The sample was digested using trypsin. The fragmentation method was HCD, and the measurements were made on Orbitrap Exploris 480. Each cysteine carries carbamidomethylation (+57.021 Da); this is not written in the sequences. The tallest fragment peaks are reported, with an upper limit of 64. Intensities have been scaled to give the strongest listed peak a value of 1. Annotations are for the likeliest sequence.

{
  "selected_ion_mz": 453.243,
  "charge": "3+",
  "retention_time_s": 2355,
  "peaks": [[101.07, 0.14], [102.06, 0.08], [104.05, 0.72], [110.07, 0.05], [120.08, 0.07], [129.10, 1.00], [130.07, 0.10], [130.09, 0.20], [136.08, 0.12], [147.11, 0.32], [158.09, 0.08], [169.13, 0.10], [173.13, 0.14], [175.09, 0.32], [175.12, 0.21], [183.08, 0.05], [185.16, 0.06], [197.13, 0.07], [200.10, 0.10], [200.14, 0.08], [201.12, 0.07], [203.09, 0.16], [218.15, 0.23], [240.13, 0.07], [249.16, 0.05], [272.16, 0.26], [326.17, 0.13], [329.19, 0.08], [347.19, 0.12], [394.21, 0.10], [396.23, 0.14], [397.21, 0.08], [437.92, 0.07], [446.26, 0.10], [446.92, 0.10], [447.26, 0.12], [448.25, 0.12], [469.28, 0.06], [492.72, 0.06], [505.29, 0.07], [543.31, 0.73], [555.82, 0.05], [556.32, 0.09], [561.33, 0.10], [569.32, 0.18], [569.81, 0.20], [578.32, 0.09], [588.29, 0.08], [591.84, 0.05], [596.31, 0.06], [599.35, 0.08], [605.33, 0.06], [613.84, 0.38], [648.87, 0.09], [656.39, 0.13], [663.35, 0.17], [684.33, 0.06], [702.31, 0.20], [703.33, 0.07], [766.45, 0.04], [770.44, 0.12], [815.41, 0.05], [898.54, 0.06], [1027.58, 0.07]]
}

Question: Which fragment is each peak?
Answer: 147.11 is y1 +K, 218.15 is y2 +A, 347.19 is y3 +E, 446.26 is y4 +V, 543.31 is y5 +P, 272.16 is y5++, 770.44 is y7 +NL, 898.54 is y8 +K, 1027.58 is y9 +E, 578.32 is y10++ +Q, 613.84 is y11++ +A, 203.09 is b2 +MA, 815.41 is b7, 129.10 is y1-H2O, 130.09 is y1-NH3, 200.14 is y2-H2O, 201.12 is y2-NH3, 505.29 is y9-H2O++, 569.32 is y10-H2O++, 569.81 is y10-NH3++, 605.33 is y11-NH3++, 175.09 is a2, 169.13 is int PV-CO, 197.13 is int PV, 200.10 is int AQ, 326.17 is int PVE, 397.21 is int PVEA, 101.07 is immonium Q, 102.06 is immonium E, 104.05 is immonium M

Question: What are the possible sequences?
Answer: MAQEKNLPVEAK (prob. 0.99)